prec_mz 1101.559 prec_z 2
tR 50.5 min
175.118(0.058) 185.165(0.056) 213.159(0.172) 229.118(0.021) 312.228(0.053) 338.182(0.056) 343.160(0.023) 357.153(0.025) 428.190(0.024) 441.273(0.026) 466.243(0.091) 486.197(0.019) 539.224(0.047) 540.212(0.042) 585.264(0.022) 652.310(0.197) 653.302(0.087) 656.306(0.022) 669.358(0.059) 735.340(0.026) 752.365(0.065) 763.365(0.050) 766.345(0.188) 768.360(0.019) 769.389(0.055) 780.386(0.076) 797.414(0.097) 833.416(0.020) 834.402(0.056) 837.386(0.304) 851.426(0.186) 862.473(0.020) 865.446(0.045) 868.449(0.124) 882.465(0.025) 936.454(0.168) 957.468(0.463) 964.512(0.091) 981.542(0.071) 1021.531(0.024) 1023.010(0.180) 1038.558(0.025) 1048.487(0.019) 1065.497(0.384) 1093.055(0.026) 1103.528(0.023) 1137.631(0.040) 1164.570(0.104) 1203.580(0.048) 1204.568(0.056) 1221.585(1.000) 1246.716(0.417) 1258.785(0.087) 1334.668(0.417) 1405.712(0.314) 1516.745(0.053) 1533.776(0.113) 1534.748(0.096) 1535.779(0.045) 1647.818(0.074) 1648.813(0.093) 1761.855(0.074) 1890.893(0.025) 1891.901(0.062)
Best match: VLVENNQAIGVEVANGEQYR [99%]
Chemical formula: C94H152N28O33
Share of listed intensity explained: 72%
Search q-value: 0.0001
Source protein: Pyridine nucleotide-disulfide oxidoreductase domain-containing protein 2 (crtO, Q55808)
Precursor neutral mass: 2201.103 Da
Stretches of unproven order: V1-L2, G16-E17
Peak annotations: y_1 at 175.118, a_2 at 185.165, b_2 at 213.159, internal VE at 229.118, b_3 at 312.228, y_2 at 338.182, internal VEN at 343.160, internal NNQ at 357.153, internal NNQA at 428.190, b_4 at 441.273, y_3 at 466.243, internal ENNQ at 486.197, y_5 at 652.310, b_6 at 669.358, y_6 at 766.345, b_7-NH3 at 780.386, b_7 at 797.414, y_7 at 837.386, b_8-NH3 at 851.426, b_8 at 868.449, y_8 at 936.454, b_9-NH3 at 964.512, b_9 at 981.542, b_10-NH3 at 1021.531, b_10 at 1038.558, y_9-NH3 at 1048.487, y_9 at 1065.497, prec-NH3²⁺ at 1093.055, b_11 at 1137.631, y_10 at 1164.570, y_11-H2O at 1203.580, y_11-NH3 at 1204.568, y_11 at 1221.585, y_12 at 1334.668, y_13 at 1405.712, y_14-NH3 at 1516.745, y_14 at 1533.776, y_15 at 1647.818, y_15 isotope at 1648.813, y_16 at 1761.855, y_17 at 1890.893

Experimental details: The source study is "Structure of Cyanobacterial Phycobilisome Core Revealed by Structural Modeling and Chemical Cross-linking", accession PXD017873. Organism(s): Synechocystis sp. PCC 6803 substr. GT-S. Experimental condition: treatment: BS3 chemical cross-linking. Digestion of the proteins employed trypsin. The instrument in this experiment was Q Exactive HF.